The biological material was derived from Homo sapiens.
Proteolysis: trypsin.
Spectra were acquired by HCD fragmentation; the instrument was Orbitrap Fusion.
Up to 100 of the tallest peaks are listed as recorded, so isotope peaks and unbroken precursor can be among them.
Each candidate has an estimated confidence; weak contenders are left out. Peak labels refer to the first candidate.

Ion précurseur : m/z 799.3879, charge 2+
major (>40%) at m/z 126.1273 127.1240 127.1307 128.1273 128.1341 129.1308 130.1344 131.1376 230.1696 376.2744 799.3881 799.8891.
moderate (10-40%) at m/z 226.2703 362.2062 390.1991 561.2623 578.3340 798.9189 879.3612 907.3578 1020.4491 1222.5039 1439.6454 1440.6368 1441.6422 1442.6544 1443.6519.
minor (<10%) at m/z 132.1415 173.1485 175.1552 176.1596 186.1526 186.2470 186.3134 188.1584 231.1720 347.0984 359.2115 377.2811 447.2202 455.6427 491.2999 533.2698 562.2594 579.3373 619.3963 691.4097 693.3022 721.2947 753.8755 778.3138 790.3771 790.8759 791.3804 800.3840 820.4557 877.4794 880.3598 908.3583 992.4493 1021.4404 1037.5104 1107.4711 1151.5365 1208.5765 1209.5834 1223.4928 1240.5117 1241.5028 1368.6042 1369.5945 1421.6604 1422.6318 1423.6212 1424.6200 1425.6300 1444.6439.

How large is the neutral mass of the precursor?
Evaluating 2 × (m/z − 1.00728) gives 1596.761 Da.

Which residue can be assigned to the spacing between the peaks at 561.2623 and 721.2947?
Between the peaks lies a gap of 160.0324, matching cysteine (C) with carbamidomethylation, for which the residue mass is 160.0306.

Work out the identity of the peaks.
tag reporter 126.1273
tag reporter 127.1240
tag reporter 127.1307
tag reporter 128.1273
tag reporter 128.1341
tag reporter 129.1308
tag reporter 130.1344
tag reporter 131.1376
tag reporter 13C 132.1415
intact tag 230.1696
intact tag 13C 231.1720
internal-C(+57.02)GE 347.0984
a1+ 362.2062
y1+ 376.2744
y1+ 13C 377.2811
b1+ 390.1991
b2+ 447.2202
y2+ 491.2999
a3+ 533.2698
b3+ 561.2623
y3+ 578.3340
y3+ 13C 579.3373
y4+ 691.4097
a4+ 693.3022
b4+ 721.2947
b5+ 778.3138
precursor-H2O++ 790.3771
precursor-NH3++ 790.8759
precursor-NH3++ 13C 791.3804
precursor++ 799.3881
precursor++ 13C 799.8891
precursor++ 13C2 800.3840
y5+ 820.4557
y6+ 877.4794
a6+ 879.3612
a6+ 13C 880.3598
b6+ 907.3578
b6+ 13C 908.3583
a7+ 992.4493
b7+ 1020.4491
y7+ 1037.5104
b8+ 1107.4711
y9+ 1208.5765
y9+ 13C 1209.5834
b9+ 1222.5039

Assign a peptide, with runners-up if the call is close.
{"(+229.16)-C(+57.02)GNC(+57.02)GEISDK(+229.16)": "high"}

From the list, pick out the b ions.
b1, b2, b3, b4, b5, b6, b7, b8 and b9.

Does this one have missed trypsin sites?
It has none.

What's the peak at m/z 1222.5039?
The peak at m/z 1222.5039 is the ion b9+, which here means the first 9 residues (CGNCGEISD), charge 1+.